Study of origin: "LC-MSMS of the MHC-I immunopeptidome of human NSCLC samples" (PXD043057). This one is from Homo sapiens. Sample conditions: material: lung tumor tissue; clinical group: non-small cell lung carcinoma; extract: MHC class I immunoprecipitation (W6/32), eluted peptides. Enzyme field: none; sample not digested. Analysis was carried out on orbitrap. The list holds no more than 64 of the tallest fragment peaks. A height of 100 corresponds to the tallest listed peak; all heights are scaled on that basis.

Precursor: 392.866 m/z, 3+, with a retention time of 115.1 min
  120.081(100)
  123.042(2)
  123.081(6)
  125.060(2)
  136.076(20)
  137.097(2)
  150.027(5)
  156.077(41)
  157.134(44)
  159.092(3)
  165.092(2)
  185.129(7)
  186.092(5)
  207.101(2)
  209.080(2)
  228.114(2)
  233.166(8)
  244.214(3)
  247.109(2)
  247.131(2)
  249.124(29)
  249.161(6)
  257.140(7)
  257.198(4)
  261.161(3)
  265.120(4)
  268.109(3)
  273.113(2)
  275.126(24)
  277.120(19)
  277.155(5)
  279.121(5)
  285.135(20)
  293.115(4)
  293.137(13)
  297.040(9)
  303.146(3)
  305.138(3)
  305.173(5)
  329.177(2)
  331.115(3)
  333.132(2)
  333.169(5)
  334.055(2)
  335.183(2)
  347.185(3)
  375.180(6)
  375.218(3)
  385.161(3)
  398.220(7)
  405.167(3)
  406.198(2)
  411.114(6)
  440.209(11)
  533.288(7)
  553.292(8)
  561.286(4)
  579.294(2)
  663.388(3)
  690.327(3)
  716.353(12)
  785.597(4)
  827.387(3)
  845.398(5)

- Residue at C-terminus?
  That is histidine (H).

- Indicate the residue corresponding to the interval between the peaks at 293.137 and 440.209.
  Subtraction gives 147.072, which matches the residue mass of phenylalanine (F) (147.068).

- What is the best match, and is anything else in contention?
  {"ALFEYIFHH": 0.99}

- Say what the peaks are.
  - imm F, 120.081
- a2, 157.134
- y1, 156.077
- int(FE-CO), 249.124
- y2-H2O, 275.126
- int(FH), 285.135
- imm Y, 136.076
- int(FE), 277.120
- y2, 293.137
- y5, 716.353
- y3, 440.209
- int(LF-CO), 233.166
- y4, 553.292
- b2, 185.129
- int(IFH), 398.220
- int(FH-CO), 257.140
- int(YI-CO), 249.161
- int(YI), 277.155
- y6, 845.398
- int(EY), 293.115
- int(YIFH), 561.286
- int(EY-CO), 265.120
- int(LF), 261.161
- y6-H2O, 827.387
- int(EYI), 406.198

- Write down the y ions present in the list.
  y1, y2, y3, y4, y5 and y6.